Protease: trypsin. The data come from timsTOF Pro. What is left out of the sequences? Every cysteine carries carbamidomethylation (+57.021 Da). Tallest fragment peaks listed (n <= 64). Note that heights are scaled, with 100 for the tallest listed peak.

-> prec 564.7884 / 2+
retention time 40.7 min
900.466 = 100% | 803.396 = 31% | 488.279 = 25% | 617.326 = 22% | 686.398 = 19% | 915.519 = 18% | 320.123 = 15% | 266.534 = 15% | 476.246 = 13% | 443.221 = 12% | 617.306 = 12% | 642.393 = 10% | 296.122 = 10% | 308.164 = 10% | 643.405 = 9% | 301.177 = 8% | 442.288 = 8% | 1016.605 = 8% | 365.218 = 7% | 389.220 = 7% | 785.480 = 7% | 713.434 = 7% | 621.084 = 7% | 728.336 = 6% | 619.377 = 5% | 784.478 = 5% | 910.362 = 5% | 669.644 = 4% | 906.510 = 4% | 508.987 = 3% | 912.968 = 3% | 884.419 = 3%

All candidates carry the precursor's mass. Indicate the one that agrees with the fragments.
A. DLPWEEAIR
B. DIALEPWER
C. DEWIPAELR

Option A.

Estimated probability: 0.99
Peak identities: b3-H2O (308.164), y4 (488.279), y5 (617.326), y6 (803.396), y7 (900.466)